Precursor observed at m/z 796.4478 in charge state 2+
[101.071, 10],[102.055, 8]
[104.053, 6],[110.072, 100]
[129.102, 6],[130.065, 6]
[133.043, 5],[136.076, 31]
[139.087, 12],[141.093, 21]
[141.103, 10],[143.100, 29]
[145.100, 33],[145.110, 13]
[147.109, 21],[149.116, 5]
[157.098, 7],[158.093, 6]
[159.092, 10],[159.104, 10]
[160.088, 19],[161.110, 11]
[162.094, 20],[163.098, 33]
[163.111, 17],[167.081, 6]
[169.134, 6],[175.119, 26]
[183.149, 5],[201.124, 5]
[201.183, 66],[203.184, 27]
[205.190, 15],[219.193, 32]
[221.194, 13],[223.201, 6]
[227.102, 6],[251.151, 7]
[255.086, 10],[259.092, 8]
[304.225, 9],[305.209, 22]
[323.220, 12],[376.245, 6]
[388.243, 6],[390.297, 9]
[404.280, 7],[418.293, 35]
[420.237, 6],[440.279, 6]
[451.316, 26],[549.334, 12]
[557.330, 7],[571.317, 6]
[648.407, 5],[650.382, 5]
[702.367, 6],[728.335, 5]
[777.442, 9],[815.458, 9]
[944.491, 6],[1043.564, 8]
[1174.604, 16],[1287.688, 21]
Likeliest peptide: [+304.2054]-LMVELHNLYR - 0.99
Formula: C65[13C]7H118N19[15N]O18S
Precursor mass error: -3.0 ppm
Bonds covered: 7 of 9
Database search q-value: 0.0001
Protein match: Peptidase inhibitor 16 (PI16, Q6UXB8)
Position in protein: 35-44
Species: Homo sapiens
Stretches of unproven order: H6-N7, L8-Y9
Fragment ions: imm. E (102.055); imm. M (104.053); imm. H (110.072); imm. Y (136.076); y1-NH3 (158.093); y1 (175.119); a1 (390.297); b1 (418.293); b2 (549.334); b7++ (571.317); b3 (648.407); y5 (702.367); b4 (777.442); y6 (815.458); y7 (944.491); y8 (1043.564); y9 (1174.604)

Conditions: The sample analysed here came from Homo sapiens. Tissue ground in liquid nitrogen, extracted in SDS/DTT/Tris buffer at 95 °C with sonication, tryptic digestion, iTRAQ labelling, LC-MS/MS on a Q Exactive. Sample conditions: material: uterosacral ligament connective tissue. Protease used: trypsin. The mass spectrometer used for acquisition was Q Exactive.